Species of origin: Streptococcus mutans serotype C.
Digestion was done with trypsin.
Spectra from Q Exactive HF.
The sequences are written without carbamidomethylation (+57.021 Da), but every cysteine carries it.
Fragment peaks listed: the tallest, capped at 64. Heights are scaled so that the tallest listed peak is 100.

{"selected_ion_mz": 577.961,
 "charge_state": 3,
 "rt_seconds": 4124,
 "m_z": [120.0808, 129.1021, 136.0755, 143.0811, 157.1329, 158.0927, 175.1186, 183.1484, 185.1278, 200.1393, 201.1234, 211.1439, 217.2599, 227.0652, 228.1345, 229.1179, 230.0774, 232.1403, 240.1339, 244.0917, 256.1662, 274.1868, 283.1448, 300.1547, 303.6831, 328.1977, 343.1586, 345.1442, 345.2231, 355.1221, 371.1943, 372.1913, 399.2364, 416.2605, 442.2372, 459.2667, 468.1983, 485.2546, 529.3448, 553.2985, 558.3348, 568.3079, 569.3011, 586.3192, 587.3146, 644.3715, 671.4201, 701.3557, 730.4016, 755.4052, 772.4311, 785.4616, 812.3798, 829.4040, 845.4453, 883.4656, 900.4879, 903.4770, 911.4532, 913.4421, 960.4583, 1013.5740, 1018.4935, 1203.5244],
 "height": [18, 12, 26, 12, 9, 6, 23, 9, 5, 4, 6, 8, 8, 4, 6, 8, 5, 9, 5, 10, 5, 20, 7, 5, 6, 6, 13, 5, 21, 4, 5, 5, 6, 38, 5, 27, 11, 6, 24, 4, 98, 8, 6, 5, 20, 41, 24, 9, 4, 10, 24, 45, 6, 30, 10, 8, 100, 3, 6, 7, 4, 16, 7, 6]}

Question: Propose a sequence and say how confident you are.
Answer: KENLTQDMQDIAGLR
Probability correct: 99%
Other contenders: nothing close

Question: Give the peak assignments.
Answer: 158.0927 [y1-NH3], 175.1186 [y1], 240.1339 [b2-H2O], 300.1547 [internal-DIA], 328.1977 [y3-NH3], 345.2231 [y3], 372.1913 [b3], 399.2364 [y4-NH3], 416.2605 [y4], 529.3448 [y5], 568.3079 [b5-H2O], 586.3192 [b5], 644.3715 [y6], 755.4052 [y7-NH3], 772.4311 [y7], 812.3798 [b7-NH3], 829.4040 [b7], 903.4770 [y8], 1018.4935 [y9], 1203.5244 [b10]

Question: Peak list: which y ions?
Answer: y1, y3, y4, y5, y6, y7, y8 and y9.

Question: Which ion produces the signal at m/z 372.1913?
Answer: At m/z 372.1913 the ion is b3, which denotes the first 3 residues (KEN), charge 1+.

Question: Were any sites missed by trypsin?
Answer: 1 found, after K1.